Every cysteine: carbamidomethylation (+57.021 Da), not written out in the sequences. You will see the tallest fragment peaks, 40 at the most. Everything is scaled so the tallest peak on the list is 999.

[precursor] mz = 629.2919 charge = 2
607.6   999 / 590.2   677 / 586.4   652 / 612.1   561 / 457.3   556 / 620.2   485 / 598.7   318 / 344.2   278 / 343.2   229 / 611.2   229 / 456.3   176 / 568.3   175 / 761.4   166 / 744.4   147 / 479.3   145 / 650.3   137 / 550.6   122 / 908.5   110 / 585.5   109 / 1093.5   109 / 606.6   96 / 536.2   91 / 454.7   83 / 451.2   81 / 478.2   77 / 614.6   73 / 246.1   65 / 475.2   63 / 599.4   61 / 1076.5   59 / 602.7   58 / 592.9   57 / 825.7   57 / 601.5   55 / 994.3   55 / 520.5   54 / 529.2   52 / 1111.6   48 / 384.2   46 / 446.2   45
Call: EGYFK[Carbamyl]DNDVK [90%]
Modifications: carbamylation on K5; Formula: C55H80N14O20; Theoretical neutral mass: 1256.5673 Da; Mass error: +1.5 ppm; Protein match: Oligopeptide-binding protein OppA (oppA, P24141); Protein positions: 358-367; Species: Bacillus subtilis; Measured neutral mass: 1256.569 Da
Fragment ions:
246.1: y2
343.2: y3-H2O
344.2: y3-NH3
454.7: y7++
457.3: y4-H2O
475.2: y4
479.3: b4-H2O
536.2: y8++
590.2: y5
620.2: p-H2O++
650.3: b5-H2O
744.4: y6-NH3
761.4: y6
908.5: y7
994.3: b8-H2O
1093.5: b9-H2O

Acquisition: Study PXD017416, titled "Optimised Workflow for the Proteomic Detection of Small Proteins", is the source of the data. Organism of origin: Bacillus subtilis subsp. subtilis str. 168. It compares small protein enrichment on small-pore solid phase material, alternative proteases to trypsin (Lys-C, Arg-C, chymotrypsin) and a proteogenomic search database, and applies the protocol to cells grown under 14 conditions. Sample conditions: strain: 168 trp+; material: cells; extract: Lys-C digest; method: LTQ Orbitrap Elite, CID. Proteins were proteolysed with trypsin. MS/MS fragmentation: CID. Fragment masses are of low resolution, good to about 0.5 m/z.